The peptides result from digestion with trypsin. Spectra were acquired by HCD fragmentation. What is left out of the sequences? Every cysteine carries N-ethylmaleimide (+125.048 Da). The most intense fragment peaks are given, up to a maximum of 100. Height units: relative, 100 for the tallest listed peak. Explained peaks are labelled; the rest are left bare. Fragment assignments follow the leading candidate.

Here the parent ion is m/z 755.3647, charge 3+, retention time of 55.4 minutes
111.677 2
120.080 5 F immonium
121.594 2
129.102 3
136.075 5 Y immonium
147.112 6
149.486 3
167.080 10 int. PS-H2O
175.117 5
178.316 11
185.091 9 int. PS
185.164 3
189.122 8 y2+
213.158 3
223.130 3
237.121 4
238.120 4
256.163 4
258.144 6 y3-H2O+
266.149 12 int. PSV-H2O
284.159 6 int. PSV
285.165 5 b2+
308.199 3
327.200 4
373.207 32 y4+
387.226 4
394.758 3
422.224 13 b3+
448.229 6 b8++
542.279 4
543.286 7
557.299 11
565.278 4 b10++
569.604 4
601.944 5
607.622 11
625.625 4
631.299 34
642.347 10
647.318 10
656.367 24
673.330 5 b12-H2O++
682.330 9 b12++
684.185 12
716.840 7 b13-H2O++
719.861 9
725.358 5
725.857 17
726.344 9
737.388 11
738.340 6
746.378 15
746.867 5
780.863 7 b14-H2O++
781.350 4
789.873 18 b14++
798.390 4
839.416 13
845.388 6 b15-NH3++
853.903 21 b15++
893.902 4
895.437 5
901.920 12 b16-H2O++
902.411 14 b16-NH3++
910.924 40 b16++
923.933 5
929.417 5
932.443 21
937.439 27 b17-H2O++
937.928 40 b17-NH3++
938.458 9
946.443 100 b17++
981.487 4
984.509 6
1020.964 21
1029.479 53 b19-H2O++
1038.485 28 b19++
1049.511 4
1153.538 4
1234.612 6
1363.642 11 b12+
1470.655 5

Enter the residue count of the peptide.
21 amino acid residues.

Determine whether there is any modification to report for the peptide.
Modifications to report: none.

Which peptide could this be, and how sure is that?
QRHPGVGYFSSFSQQNAPSVA 0.99

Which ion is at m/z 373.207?
The signal at m/z 373.207 is annotated y4+: the last 4 residues (PSVA), charge 1+.

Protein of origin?
BY PROTMAP: gi|647398622|emb|CDR42689.1| RHTO0S07e03004g1_1 [Rhodosporidium toruloides] (FGENESH: predicted gene_7.68, A0A0K3CGW3, Rhodotorula toruloides), residues 1097 to 1117.